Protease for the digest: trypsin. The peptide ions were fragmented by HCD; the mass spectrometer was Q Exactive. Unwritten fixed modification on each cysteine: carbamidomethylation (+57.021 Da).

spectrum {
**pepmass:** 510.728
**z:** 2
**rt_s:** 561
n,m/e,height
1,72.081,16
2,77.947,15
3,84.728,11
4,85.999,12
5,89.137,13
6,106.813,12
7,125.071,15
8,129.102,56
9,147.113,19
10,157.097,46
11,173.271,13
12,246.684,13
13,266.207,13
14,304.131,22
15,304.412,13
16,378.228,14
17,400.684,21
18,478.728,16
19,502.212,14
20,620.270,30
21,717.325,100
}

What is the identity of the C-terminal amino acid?
K, that is, lysine.

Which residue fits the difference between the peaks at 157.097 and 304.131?
The distance between the peaks is 147.034, which fits the residue mass of methionine (M) with oxidation, 147.035.

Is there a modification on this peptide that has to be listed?
Reportable modification: yes; oxidation on M3.

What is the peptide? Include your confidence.
GVM[Oxidation]PPECSK (near certain)

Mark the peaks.
72.081 → V immonium
129.102 → a(2)
147.113 → y(1)
157.097 → b(2)
304.131 → b(3)
478.728 → prec-CH4SO²⁺
502.212 → prec-NH3²⁺
620.270 → y(5)
717.325 → y(6)

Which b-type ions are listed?
b2 and b3.

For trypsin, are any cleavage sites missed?
No site was missed.